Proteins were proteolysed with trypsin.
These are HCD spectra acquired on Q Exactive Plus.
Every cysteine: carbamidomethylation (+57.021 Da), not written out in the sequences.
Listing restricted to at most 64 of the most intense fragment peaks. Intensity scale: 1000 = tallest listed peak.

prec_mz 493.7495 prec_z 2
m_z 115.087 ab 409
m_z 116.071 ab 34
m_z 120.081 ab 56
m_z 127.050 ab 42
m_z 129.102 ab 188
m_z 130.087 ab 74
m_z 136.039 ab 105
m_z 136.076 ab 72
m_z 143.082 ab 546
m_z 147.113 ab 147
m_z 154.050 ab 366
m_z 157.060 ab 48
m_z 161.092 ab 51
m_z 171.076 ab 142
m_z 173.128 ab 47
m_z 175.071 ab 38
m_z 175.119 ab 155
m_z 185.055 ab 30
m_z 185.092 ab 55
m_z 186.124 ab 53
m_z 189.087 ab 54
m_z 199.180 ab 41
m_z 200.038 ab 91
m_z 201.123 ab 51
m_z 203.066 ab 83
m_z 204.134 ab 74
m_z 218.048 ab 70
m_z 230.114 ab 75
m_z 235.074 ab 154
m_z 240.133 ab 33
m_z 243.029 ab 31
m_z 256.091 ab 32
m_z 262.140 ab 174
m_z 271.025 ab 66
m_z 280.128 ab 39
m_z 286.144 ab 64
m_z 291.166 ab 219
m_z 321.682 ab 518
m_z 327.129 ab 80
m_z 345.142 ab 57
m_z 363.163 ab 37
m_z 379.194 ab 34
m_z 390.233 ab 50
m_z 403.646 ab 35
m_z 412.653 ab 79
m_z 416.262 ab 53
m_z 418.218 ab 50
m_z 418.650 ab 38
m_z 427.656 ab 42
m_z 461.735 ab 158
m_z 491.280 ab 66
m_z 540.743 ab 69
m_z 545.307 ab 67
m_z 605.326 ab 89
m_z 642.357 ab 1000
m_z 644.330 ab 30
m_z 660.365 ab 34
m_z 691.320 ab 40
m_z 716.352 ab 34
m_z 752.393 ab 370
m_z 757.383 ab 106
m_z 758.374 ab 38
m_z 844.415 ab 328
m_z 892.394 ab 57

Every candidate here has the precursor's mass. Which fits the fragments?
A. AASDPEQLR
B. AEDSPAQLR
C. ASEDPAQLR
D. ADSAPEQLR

A - AASDPEQLR. Per candidate, the matched b and y ions number 11 for A, 2 for B, 2 for C and 6 for D.

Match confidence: 0.99
Matched peaks: 115.087: a2, 143.082: b2, 175.071: int SD-CO, 175.119: y1, 185.055: int SD-H2O, 203.066: int SD, 230.114: b3, 321.682: y5++, 327.129: b4-H2O, 345.142: b4, 379.194: y6++, 416.262: y3, 545.307: y4, 642.357: y5, 757.383: y6, 844.415: y7